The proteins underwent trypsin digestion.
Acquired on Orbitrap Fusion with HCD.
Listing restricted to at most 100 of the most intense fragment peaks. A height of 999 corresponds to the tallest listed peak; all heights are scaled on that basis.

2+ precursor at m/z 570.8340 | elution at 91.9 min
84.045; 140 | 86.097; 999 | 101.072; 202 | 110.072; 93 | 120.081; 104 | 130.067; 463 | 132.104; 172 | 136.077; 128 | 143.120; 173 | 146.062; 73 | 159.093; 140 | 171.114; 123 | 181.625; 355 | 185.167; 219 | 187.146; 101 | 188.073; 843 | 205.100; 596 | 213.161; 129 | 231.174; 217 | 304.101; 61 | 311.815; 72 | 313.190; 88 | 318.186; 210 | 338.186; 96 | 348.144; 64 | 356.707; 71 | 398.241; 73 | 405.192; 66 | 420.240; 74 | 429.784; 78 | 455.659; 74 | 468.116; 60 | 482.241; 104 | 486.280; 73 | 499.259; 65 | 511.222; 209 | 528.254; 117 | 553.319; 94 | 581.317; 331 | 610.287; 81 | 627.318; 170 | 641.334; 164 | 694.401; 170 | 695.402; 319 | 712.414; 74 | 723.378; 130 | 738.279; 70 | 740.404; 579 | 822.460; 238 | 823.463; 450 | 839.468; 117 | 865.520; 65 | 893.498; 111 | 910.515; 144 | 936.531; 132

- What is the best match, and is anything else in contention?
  {"IVQGENVVAVL": "99%"}

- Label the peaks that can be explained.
  * 86.097 = immonium L/I
* 740.404 = b7
* 822.460 = b8-17
* 185.167 = a2
* 231.174 = y2
* 101.072 = immonium Q
* 132.104 = y1
* 641.334 = b6
* 910.515 = b9
* 84.045 = immonium E-18
* 723.378 = b7-17
* 213.161 = b2
* 839.468 = b8
* 893.498 = b9-17
* 313.190 = internal NVV
* 398.241 = b4